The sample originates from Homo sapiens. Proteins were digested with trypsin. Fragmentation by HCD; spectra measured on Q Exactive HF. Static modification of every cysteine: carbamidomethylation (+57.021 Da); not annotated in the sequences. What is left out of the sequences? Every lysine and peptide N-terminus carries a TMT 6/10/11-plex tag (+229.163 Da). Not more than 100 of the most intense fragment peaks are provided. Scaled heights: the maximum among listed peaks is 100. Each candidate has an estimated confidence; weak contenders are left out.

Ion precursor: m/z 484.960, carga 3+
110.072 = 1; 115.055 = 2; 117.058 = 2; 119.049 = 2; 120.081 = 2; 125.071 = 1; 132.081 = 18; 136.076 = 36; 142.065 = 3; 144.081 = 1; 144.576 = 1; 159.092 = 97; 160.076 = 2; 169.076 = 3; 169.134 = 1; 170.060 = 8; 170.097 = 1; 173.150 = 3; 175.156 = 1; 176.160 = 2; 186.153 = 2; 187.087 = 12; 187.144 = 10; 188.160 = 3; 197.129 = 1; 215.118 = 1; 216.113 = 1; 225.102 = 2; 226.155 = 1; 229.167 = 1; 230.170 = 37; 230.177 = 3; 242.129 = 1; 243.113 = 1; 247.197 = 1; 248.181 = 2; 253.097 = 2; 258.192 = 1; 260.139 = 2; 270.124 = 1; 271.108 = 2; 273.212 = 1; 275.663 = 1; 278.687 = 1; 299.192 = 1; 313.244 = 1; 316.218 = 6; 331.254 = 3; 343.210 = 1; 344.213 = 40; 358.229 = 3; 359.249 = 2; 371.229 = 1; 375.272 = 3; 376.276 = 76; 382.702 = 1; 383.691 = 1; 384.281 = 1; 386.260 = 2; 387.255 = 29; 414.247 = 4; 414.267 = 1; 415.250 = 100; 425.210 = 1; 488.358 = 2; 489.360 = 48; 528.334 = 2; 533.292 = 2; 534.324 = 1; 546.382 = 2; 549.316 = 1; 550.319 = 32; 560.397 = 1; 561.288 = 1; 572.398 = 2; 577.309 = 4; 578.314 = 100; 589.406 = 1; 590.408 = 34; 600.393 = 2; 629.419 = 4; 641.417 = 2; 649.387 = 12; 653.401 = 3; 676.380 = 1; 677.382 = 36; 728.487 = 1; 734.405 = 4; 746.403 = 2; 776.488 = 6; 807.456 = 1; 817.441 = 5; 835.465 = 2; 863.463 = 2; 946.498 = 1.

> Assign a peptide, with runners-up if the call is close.
NAYVWTLK - 0.99

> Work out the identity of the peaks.
imm. Y = 136.076; imm. W = 159.092; intact tag = 230.170; a1 = 316.218; b1 = 344.213; y1-NH3 = 359.249; y1 = 376.276; a2 = 387.255; b2 = 415.250; y2 = 489.360; a3 = 550.319; b3-NH3 = 561.288; y3-H2O = 572.398; b3 = 578.314; y3 = 590.408; a4 = 649.387; b4 = 677.382; y4 = 776.488; a5 = 835.465; b5 = 863.463; b6-H2O = 946.498

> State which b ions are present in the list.
b1, b2, b3, b4 and b5.

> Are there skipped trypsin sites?
No.

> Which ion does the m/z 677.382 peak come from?
m/z 677.382 represents b4, namely the first 4 residues (NAYV), charge 1+.